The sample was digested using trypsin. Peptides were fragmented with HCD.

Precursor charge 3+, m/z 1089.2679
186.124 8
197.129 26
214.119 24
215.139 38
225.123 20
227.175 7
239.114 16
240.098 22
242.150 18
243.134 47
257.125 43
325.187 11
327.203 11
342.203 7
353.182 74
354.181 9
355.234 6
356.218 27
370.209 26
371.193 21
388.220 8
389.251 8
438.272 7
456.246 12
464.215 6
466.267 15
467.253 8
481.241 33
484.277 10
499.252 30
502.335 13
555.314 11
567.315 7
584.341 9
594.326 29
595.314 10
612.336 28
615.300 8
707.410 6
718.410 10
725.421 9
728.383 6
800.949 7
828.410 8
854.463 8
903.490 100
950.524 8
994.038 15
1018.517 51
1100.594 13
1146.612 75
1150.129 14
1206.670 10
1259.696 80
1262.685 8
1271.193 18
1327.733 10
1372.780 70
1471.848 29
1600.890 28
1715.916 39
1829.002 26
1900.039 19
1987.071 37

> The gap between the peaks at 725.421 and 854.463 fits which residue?
Observed 129.042, residue mass 129.043, matched to glutamate (E).

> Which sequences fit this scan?
EIQQLIEIVNVSALDEVIIKDGQSEITLR (prob. 0.99)

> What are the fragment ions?
* 186.124 = y3-H2O++
* 214.119 = VN internal
* 215.139 = a2
* 225.123 = b2-H2O
* 227.175 = LI internal
* 242.150 = IQ internal
* 243.134 = b2
* 257.125 = QQ internal
* 327.203 = IVN internal
* 342.203 = EIV internal
* 353.182 = b3-H2O
* 355.234 = QLI internal
* 356.218 = LIE internal
* 370.209 = IQQ internal
* 371.193 = b3
* 389.251 = y3
* 456.246 = EIVN internal
* 481.241 = b4-H2O
* 484.277 = QLIE internal
* 499.252 = b4
* 502.335 = y4
* 584.341 = a5
* 594.326 = b5-H2O
* 595.314 = b5-NH3
* 612.336 = b5
* 707.410 = b6-H2O
* 718.410 = y6
* 725.421 = b6
* 800.949 = y14++
* 854.463 = b7
* 903.490 = y8
* 950.524 = y17++
* 994.038 = y18++
* 1018.517 = y9
* 1100.594 = y20++
* 1146.612 = y10
* 1150.129 = y21++
* 1206.670 = y22++
* 1259.696 = y11
* 1271.193 = y23++
* 1327.733 = y24++
* 1372.780 = y12
* 1471.848 = y13
* 1600.890 = y14
* 1715.916 = y15
* 1829.002 = y16
* 1900.039 = y17
* 1987.071 = y18

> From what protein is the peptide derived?
Biotin carboxyl carrier protein of acetyl-CoA carboxylase (accB, Q8KG12), residues 5 to 33.